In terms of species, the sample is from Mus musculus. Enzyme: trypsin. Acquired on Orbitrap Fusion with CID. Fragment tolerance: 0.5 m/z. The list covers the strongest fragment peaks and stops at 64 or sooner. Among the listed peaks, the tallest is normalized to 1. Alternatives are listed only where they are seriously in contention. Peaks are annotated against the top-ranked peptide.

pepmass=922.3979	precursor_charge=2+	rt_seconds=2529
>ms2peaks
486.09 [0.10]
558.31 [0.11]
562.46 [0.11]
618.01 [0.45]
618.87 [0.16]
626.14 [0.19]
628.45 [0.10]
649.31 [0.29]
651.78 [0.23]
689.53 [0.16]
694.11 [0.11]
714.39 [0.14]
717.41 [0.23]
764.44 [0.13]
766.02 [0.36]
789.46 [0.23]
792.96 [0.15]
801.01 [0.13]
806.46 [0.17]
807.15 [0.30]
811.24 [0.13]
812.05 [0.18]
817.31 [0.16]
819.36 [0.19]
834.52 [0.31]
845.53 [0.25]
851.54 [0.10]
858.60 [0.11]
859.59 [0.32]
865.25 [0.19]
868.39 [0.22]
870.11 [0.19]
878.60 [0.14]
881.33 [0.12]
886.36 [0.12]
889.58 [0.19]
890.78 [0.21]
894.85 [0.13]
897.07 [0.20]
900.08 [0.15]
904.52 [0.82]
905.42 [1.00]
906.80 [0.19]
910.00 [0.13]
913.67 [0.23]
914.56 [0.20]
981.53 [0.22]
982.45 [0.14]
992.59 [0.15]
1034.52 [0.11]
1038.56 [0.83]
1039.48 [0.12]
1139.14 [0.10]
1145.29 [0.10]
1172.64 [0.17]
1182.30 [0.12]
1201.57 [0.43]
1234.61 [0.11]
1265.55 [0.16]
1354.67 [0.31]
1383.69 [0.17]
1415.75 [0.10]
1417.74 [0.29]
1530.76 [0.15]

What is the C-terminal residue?
That is arginine (R).

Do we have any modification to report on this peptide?
Yes. To be listed: oxidation on M15 and a heavy SILAC label on R17.

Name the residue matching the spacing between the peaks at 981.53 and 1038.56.
Here the gap is 57.03, a match for glycine (G) with its residue mass of 57.02.

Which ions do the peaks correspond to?
562.46  y4
649.31  y5 +S
834.52  y7 +AN
981.53  y8 +F
1038.56  y9 +G
1201.57  y10 +Y
806.46  b8
1383.69  b14
1530.76  b15 +M(ox)
789.46  b8-NH3
992.59  b10-H2O
1265.55  b13-NH3
913.67  precursor-H2O++
982.45  y8 isotope
1039.48  y9 isotope

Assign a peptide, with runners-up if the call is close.
GNAGQTNYGFANSTM(ox)ER(+10) - 99%

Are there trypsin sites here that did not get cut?
It has none.